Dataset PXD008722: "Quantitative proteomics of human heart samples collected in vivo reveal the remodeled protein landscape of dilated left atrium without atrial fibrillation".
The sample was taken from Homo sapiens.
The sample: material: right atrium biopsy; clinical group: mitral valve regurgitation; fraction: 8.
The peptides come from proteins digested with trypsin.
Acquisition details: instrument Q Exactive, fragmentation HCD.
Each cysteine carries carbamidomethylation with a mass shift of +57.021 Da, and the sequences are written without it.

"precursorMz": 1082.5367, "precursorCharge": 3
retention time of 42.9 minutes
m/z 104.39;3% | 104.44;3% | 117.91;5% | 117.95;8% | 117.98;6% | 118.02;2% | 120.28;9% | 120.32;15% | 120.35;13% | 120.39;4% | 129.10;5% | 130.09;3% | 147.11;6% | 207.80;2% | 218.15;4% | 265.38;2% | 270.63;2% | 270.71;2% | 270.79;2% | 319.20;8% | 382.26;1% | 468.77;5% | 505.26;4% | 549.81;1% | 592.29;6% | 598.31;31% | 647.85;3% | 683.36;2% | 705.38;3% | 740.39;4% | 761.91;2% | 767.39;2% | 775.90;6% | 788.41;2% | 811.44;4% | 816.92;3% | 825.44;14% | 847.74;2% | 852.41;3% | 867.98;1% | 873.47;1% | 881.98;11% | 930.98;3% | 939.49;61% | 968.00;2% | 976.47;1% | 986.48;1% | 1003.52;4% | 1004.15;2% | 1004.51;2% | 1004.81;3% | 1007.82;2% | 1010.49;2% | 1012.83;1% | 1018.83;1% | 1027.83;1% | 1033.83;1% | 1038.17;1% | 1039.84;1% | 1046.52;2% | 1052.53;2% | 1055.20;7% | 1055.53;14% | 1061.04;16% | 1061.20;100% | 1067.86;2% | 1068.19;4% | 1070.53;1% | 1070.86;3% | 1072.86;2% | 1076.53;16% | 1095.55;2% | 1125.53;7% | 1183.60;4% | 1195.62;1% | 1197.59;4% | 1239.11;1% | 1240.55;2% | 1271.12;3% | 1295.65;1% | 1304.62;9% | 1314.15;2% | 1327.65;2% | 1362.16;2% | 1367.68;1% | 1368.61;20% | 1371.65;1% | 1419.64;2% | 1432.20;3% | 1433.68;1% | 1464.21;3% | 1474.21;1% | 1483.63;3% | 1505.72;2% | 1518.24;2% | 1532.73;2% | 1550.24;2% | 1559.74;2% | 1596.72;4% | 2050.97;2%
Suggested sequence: KPRPTRAEGSDVANAVLDGADCIM[+15.9949]LSGETAK (confidence 99%)
Error: +2.0 ppm
Matched intensity: 71%
Backbone bonds with an ion: 21 of 30
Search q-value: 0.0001
Neutral mass: 3244.588 Da
Residues the ladder does not order: P2-R3, P4-E8, G9-D11, C22-I23, G27-E28
What each peak is:
mz,ion
129.10,y1-H2O
130.09,y1-NH3
147.11,y1
218.15,y2
319.20,y3
382.26,b3
468.77,b8++
505.26,y5
592.29,y6
598.31,b11++
647.85,b12++
683.36,b13++
705.38,y7
740.39,b14++
767.39,b15-NH3++
775.90,b15++
788.41,y8-CH4SO
816.92,b16-NH3++
825.44,b16++
852.41,y8
873.47,b17-NH3++
881.98,b17++
930.98,b18-NH3++
939.49,b18++
968.00,b19++
1003.52,b20++
1039.84,y30+++
1052.53,b21-NH3++
1061.04,b21++
1061.20,prec-CH4SO+++
1076.53,prec-H2O+++
1125.53,y10
1195.62,b11
1197.59,b23++
1240.55,y11
1271.12,b24++
1304.62,y13-CH4SO
1327.65,b25++
1362.16,b26-H2O++
1368.61,y13
1419.64,y14-CH4SO
1464.21,b28++
1483.63,y14
1505.72,b29-H2O++
1532.73,y15-CH4SO
1550.24,b30++
1596.72,y15
2050.97,y20